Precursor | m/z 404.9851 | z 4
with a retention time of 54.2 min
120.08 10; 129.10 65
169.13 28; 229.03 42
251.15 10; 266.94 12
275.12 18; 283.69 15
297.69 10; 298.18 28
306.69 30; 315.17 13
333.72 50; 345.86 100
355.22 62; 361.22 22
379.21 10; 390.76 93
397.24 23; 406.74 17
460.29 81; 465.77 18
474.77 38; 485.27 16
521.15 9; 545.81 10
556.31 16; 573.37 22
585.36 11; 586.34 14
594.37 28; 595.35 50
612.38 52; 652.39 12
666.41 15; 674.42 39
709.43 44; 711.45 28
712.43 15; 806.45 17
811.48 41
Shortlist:
1) KN(+0.98)ALGAIHHTISVRV (0.95)
Modified residues: deamidation on N2 | Elemental formula: C71H121N23O20 | Theoretical neutral mass: 1615.9158 Da | Precursor error: -2.8 ppm | Share of listed intensity explained: 32% | Backbone bonds with an ion: 9 of 14 | Protein match: Neuronal cell adhesion molecule (NRCAM, Q92823) | Position in protein: 343-357 | Organism: Homo sapiens | Order taken from the database: K1-A3, S12-V15
Fragment assignments: [(315.17, "b3+"), (379.21, "internal GAIH"), (397.24, "y11+++"), (460.29, "y4+"), (465.77, "y8-H2O++"), (474.77, "y8++"), (485.27, "b5+"), (556.31, "b6+"), (573.37, "y5+"), (586.34, "y11-H2O++"), (595.35, "y11++"), (674.42, "y6+"), (806.45, "b8+"), (811.48, "y7+")]

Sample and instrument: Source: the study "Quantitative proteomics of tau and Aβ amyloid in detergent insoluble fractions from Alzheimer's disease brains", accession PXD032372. The specimen is from Homo sapiens. Conditions of this sample: material: frontal cortex; clinical group: Alzheimer's disease. Protease for the digest: Lys-N. Instrument: Orbitrap Eclipse, HCD.